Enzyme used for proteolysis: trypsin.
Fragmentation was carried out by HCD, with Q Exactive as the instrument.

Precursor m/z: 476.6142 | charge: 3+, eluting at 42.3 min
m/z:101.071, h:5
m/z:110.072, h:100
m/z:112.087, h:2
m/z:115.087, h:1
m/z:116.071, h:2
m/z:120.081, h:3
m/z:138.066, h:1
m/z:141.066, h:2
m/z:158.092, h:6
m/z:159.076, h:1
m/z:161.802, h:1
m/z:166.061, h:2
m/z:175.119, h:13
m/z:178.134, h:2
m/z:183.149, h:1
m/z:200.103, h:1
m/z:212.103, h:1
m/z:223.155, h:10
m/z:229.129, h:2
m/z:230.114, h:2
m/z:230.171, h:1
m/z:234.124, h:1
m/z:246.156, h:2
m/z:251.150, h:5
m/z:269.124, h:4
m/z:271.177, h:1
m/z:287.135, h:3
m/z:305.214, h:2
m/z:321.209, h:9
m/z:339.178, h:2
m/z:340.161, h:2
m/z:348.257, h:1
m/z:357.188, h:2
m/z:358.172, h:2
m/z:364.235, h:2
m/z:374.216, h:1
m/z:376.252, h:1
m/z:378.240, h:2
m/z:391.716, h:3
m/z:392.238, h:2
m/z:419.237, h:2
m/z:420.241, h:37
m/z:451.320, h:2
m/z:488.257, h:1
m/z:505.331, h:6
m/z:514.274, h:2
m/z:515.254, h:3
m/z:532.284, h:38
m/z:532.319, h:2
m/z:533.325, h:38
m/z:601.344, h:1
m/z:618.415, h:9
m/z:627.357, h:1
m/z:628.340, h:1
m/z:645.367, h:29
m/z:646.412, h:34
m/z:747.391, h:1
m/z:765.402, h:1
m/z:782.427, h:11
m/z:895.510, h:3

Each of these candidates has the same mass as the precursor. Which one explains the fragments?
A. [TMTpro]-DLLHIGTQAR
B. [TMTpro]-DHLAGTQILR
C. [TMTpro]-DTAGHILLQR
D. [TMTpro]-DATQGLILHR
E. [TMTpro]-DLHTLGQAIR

The answer is A. Tally of matched b and y ions: 13 for A, 4 for B, 3 for C, 3 for D and 5 for E.

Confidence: secure, 99%
Labelled peaks: 101.071 imm(Q), 110.072 imm(H), 112.087 imm(R-NH3), 141.066 internal GT-H2O, 158.092 y1-NH3, 159.076 internal GT, 175.119 y1, 200.103 internal QA, 212.103 internal TQ-H2O, 223.155 internal LH-CO, 229.129 y2-NH3, 230.114 internal TQ, 246.156 y2, 251.150 internal LH, 269.124 internal GTQ-H2O, 287.135 internal GTQ, 305.214 whole tag, 357.188 y3-NH3, 358.172 internal GTQA, 364.235 internal LLH, 374.216 y3, 391.716 y7++, 392.238 b4++, 420.241 b1, 505.331 a2, 514.274 y5-H2O, 515.254 y5-NH3, 532.284 y5, 533.325 b2, 618.415 a3, 627.357 b9++, 628.340 y6-NH3, 645.367 y6, 646.412 b3, 765.402 y7-NH3, 782.427 y7, 895.510 y8